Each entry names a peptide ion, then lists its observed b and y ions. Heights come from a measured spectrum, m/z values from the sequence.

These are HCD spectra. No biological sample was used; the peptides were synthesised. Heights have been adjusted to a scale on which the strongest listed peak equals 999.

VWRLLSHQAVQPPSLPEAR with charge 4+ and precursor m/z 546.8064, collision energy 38
175.1190 132 y1
236.6293 275 y4++
246.1561 460 y2
286.1550 6 b2
293.1714 6 y5++
298.1766 10 b7+++
340.8628 29 b8+++
364.5418 39 b9+++
375.1987 170 y3
385.2138 53 y7++
433.7402 127 y8++
442.2561 32 b3
446.7612 96 b7++
472.2514 964 y4
510.7905 781 b8++
546.3091 999 b9++
547.3036 228 y10++
555.3401 10 b4
585.3355 113 y5
595.8433 393 b10++
659.8726 311 b11++
668.4243 77 b5
672.3675 271 y6
755.4563 100 b6
769.4203 343 y7
866.4730 82 y8
892.5152 217 b7
1020.5737 24 b8
1091.6108 30 b9
1190.6793 57 b10
1318.7379 101 b11

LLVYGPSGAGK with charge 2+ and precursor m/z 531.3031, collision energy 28
147.1128 89 y1
204.1343 30 y2
227.1754 999 b2
326.2438 286 b3
332.1928 27 y4
368.6848 37 y8++
418.2191 156 y9++
474.7611 41 y10++
489.3072 23 b4
516.2776 177 y6
573.2991 607 y7
736.3624 911 y8
835.4308 814 y9
948.5149 65 y10

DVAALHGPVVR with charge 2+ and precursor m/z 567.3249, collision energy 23
175.1190 317 y1
215.1026 112 b2
286.1397 770 b3
332.6981 197 y6++
357.1768 493 b4
389.2401 194 y7++
424.7587 313 y8++
460.2773 751 y9++
470.2609 311 b5
509.8115 149 y10++
527.3300 999 y5
607.3198 617 b6
664.3889 939 y6
777.4730 305 y7
848.5101 137 y8
919.5472 132 y9
959.5309 178 b10

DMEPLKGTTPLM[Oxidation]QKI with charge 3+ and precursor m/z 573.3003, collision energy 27
132.1019 155 y1
247.0747 337 b2
260.1969 63 y2
373.2175 467 y6++
376.1173 202 b3
388.2554 29 y3
423.7413 32 y7++
535.2908 172 y4
566.8234 80 y10++
648.3749 56 y5
671.8918 999 y12++
736.4131 812 y13++
745.4277 446 y6
872.4182 61 b8
973.4659 50 b9
1004.5445 87 y9

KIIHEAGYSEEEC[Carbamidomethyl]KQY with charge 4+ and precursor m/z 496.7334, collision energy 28
182.0812 999 y1
242.1863 23 b2
246.6683 17 b4++
299.6363 67 y4++
310.1397 57 y2
311.1896 41 b5++
346.7081 47 b6++
355.2704 61 b3
364.1576 57 y5++
375.2189 115 b7++
428.6789 22 y6++
438.2347 160 y3
456.7505 551 b8++
492.3293 79 b4
500.2665 750 b9++
558.9313 58 b14+++
564.7878 748 b10++
598.2654 368 y4
601.6174 86 b15+++
621.3719 37 b5
629.3091 407 b11++
692.4090 44 b6
693.8304 86 b12++
727.3079 193 y5
749.4304 82 b7
773.8458 60 b13++
837.8932 112 b14++
856.3505 74 y6
912.4938 113 b8
999.5258 41 b9
1128.5684 30 b10